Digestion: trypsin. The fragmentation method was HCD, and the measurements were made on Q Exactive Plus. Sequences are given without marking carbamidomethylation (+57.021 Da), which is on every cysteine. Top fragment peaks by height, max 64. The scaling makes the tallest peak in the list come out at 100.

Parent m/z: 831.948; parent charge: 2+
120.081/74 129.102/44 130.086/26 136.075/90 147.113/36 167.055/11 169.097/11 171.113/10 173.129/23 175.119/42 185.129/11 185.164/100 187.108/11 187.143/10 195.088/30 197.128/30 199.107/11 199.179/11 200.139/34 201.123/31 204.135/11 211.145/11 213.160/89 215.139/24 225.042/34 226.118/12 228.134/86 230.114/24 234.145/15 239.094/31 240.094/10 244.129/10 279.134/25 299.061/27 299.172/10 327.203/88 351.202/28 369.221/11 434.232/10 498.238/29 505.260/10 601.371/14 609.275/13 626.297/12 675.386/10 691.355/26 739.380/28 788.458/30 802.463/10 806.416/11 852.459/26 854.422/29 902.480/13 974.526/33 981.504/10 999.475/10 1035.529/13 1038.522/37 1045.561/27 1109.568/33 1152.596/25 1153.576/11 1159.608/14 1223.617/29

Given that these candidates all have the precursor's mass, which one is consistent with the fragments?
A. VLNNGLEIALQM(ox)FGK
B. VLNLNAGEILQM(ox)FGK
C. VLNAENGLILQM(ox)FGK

(B)

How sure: confident, 99%
Peak labels: 147.113 [y1]; 204.135 [y2]; 351.202 [y3]; 498.238 [y4]; 626.297 [y5]; 739.380 [y6]; 852.459 [y7]; 981.504 [y8]; 1038.522 [y9]; 1109.568 [y10]; 1223.617 [y11]; 213.160 [b2]; 327.203 [b3]; 129.102 [y1-H2O]; 130.086 [y1-NH3]; 187.108 [y2-NH3]; 609.275 [y5-NH3]; 675.386 [y6-CH4SO]; 974.526 [y9-CH4SO]; 1045.561 [y10-CH4SO]; 1159.608 [y11-CH4SO]; 185.164 [a2]; 299.172 [int LNA]; 120.081 [imm(F)]